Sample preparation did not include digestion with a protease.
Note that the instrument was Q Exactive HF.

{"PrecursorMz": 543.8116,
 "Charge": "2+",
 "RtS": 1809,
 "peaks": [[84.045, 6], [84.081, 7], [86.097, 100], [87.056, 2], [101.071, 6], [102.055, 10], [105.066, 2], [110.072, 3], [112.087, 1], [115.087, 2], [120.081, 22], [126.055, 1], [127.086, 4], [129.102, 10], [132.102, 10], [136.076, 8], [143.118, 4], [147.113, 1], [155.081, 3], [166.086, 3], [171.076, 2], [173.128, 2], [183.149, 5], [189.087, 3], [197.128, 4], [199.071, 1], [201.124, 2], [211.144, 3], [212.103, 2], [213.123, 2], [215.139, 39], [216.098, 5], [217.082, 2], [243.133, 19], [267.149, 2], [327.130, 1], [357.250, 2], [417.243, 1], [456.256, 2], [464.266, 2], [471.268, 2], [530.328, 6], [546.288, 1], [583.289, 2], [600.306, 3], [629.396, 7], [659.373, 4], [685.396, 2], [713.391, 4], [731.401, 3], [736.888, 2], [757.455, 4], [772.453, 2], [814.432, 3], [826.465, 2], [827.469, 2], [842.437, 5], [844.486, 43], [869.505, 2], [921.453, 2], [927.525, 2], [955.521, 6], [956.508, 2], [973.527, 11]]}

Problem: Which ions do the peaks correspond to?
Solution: 84.045 immonium E-H2O; 86.097 immonium L/I; 101.071 immonium Q; 102.055 immonium E; 112.087 immonium R-NH3; 132.102 y1; 189.087 int(ES-CO); 199.071 int(ES-H2O); 215.139 a2; 216.098 int(SQ); 217.082 int(ES); 243.133 b2; 471.268 int(SQVR); 530.328 y4; 629.396 y5; 685.396 a6; 713.391 b6; 757.455 y6; 842.437 b7; 844.486 y7; 927.525 a8; 955.521 b8; 956.508 y8-NH3; 973.527 y8

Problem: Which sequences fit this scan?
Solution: LESQVRELL
Posterior probability: 0.99